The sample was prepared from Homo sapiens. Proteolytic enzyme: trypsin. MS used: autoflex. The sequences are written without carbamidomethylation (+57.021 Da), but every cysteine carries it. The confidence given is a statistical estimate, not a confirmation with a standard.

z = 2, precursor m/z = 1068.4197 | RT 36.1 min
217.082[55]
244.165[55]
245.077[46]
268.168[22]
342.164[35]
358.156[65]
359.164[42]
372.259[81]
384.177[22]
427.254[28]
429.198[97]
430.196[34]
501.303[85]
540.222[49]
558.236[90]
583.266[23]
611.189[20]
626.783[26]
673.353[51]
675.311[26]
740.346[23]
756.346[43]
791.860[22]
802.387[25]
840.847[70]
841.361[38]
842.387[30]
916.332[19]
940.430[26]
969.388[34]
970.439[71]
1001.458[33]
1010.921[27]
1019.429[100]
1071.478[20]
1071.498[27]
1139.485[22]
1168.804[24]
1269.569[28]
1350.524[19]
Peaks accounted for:
ion	m/z
y2 +PK	244.17
y3 +K	372.26
y4 +E	501.30
y6 +GD	673.35
y7 +E	802.39
y8 +S(ph)	969.39
y17++	1010.92
b2 +DE	245.08
b3 +L	358.16
b4 +A	429.20
b5 +E	558.24
y10-H3PO4	1071.50
y15-H3PO4++	840.85
b5-H2O	540.22
b7-H3PO4	740.35
b9-H3PO4	940.43
a2	217.08
p-H3PO4++	1019.43
int. LAEL	427.25
Potential peptides: {"DELAELS(ph)EAES(ph)EGDEKPK": 0.99}
Molecular formula: C81H132N20O43P2; Error: +0.8 ppm; Matched intensity: 63%; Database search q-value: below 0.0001; Protein match: Chromodomain-helicase-DNA-binding protein 9 (CHD9, Q3L8U1); Location: 1462-1479; Organism: Homo sapiens; Observed mass: 2134.825 Da; Residues the ladder does not order: L6-E10, G13-D14, P17-K18